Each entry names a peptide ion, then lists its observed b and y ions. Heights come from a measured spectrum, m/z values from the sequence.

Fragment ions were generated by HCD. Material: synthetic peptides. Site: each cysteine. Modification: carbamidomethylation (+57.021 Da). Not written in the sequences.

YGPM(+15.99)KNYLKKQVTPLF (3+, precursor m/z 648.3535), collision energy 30
166.086/100 y1,
221.092/19 b2,
279.170/18 y2,
318.145/4 b3,
354.163/1 b6^2,
376.223/69 y3,
435.694/7 b7^2,
465.180/7 b4,
477.271/12 y4,
492.236/4 b8^2,
620.331/4 b10^2,
675.893/4 y11^2,
684.361/9 b11^2,
707.318/5 b6,
733.895/19 b12^2,
739.940/2 y12^2,
784.419/80 b13^2,
832.493/6 y7,
832.945/7 b14^2,
861.984/6 y14^2,
870.381/8 b7,
889.487/30 b15^2,
890.495/27 y15^2,
960.588/4 y8,
983.466/8 b8,
1111.560/2 b9,
1239.655/1 b10

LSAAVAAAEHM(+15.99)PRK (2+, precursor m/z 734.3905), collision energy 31
201.123/11 b2,
272.160/22 b3,
343.198/78 b4,
400.267/33 y3,
442.266/33 b5,
513.303/22 b6,
513.761/22 y9^2,
547.302/22 y4,
584.340/100 b7,
634.332/22 y12^2,
677.848/33 y13^2,
684.361/33 y5,
813.404/33 y6,
884.441/56 y7,
955.478/67 y8,
1026.515/100 y9,
1125.583/33 y10

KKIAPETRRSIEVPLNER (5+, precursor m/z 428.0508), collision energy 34
129.102/49 b2^2,
175.119/29 y1,
257.197/5 b2,
304.162/15 y2,
314.674/2 y5^2,
370.281/2 b3,
389.903/1 b10^3,
418.204/68 y3,
427.598/3 b11^3,
441.318/1 b4,
470.612/100 b12^3,
503.635/36 b13^3,
531.289/8 y4,
535.986/2 b14^3,
628.341/4 y5,
667.414/3 b6,
705.415/9 b12^2,
754.949/2 b13^2

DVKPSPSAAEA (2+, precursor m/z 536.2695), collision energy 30
215.103/16 b2,
219.098/24 y2,
290.135/10 y3,
356.187/7 b7^2,
391.706/22 b8^2,
427.224/19 b9^2,
491.746/6 b10^2,
527.282/9 b5,
545.257/7 y6,
711.367/22 b7,
729.341/22 y8,
782.404/100 b8,
853.441/91 b9,
857.436/21 y9,
982.484/9 b10

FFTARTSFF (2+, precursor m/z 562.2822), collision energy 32
166.086/17 y1,
295.144/9 b2,
312.169/2 b5^2,
313.155/6 y2,
479.743/3 b8^2,
623.330/2 b5,
657.336/4 y5,
728.373/13 y6,
811.410/18 b7,
829.420/100 y7,
958.478/15 b8,
976.489/23 y8

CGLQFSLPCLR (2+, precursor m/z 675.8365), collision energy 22
175.119/5 y1,
218.059/11 b2,
288.203/1 y2,
331.143/37 b3,
448.234/3 y3,
459.202/33 b4,
510.768/5 y8^2,
545.286/100 y4,
567.310/5 y9^2,
606.270/24 b5,
658.370/18 y5,
693.302/8 b6,
745.403/57 y6,
806.387/27 b7,
892.471/64 y7,
1020.530/41 y8,
1133.614/5 y9,
1176.554/3 b10

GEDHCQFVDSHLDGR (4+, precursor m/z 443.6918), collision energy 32
175.119/11 y1,
187.071/25 b2,
232.140/100 y2,
299.159/67 y5^2,
342.675/81 y6^2,
347.167/48 y3,
364.127/7 b6^2,
400.188/64 y7^2,
449.723/44 y8^2,
460.251/85 y4,
490.890/7 y12^3,
523.257/18 y9^2,
529.232/10 y13^3,
597.310/25 y5,
599.188/9 b5,
667.301/12 y11^2,
684.342/27 y6,
727.246/11 b6,
799.369/49 y7,
874.315/4 b7,
898.438/13 y8,
1045.506/9 y9

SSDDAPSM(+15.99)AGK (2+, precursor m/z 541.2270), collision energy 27
175.071/24 b2,
204.134/4 y2,
290.098/4 b3,
405.125/16 b4,
476.162/18 b5,
606.292/100 y6,
677.329/19 y7,
792.356/18 y8,
907.383/45 y9

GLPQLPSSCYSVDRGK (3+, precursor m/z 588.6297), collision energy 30
147.113/3 y1,
171.113/8 b2,
180.621/4 y3^2,
331.185/5 y6^2,
360.235/5 y3,
412.717/6 y7^2,
475.262/9 y4,
492.732/4 y8^2,
509.308/3 b5,
536.248/5 y9^2,
574.331/12 y5,
579.764/6 y10^2,
628.290/100 y11^2,
661.363/31 y6,
684.832/71 y12^2,
748.862/12 y13^2,
797.388/43 y14^2,
824.426/16 y7,
984.457/4 y8,
1071.489/4 y9,
1158.521/5 y10,
1255.574/21 y11,
1368.658/4 y12

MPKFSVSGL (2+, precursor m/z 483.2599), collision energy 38
132.102/100 y1,
189.123/88 y2,
229.101/7 b2,
276.155/20 y3,
357.195/12 b3,
375.224/2 y4,
417.740/2 y8^2,
504.264/14 b4,
591.296/15 b5,
609.324/3 y6,
690.364/12 b6,
737.419/12 y7,
777.396/7 b7,
834.472/20 y8

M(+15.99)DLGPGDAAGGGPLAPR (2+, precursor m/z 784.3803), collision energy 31
175.119/18 y1,
263.070/57 b2,
272.172/46 y2,
343.209/17 y3,
376.154/55 b3,
433.175/10 b4,
553.346/9 y5,
568.296/33 y13^2,
596.807/24 y14^2,
610.367/9 y6,
667.389/15 y7,
724.410/57 y8,
795.447/59 y9,
844.351/5 b9,
866.484/51 y10,
981.511/21 y11,
1038.533/17 y12,
1135.585/81 y13,
1192.607/100 y14,
1305.691/11 y15

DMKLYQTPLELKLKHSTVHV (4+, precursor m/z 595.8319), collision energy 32
118.086/14 y1,
228.134/1 y4^2,
247.075/14 b2,
255.145/85 y2,
326.162/2 b5^2,
340.180/48 y6^2,
354.214/7 y3,
375.170/12 b3,
387.908/2 y10^3,
390.191/18 b6^2,
404.227/2 y7^2,
440.715/11 b7^2,
455.261/8 y4,
460.769/5 y8^2,
468.617/3 y12^3,
488.254/34 b4,
500.968/82 y13^3,
524.817/10 y9^2,
534.651/8 y14^3,
542.293/23 y5,
577.337/3 y15^3,
581.359/27 y10^2,
645.880/35 y11^2,
651.317/29 b5,
679.352/22 y6,
702.422/35 y12^2,
709.394/4 b18^3,
712.084/4 y18^3,
750.948/100 y13^2,
779.376/19 b6,
801.472/16 y14^2,
807.447/11 y7,
880.423/9 b7,
920.531/9 y8,
947.033/3 y16^2,
1048.626/4 y9,
1161.710/2 y10

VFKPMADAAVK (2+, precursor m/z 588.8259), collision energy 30
147.113/10 y1,
246.181/2 y2,
247.144/5 b2,
317.218/3 y3,
388.255/6 y4,
401.710/8 y8^2,
465.758/29 y9^2,
503.282/2 y5,
539.292/2 y10^2,
574.320/3 y6,
705.360/3 y7,
789.396/2 b7,
802.413/100 y8,
930.508/11 y9,
1030.539/2 b10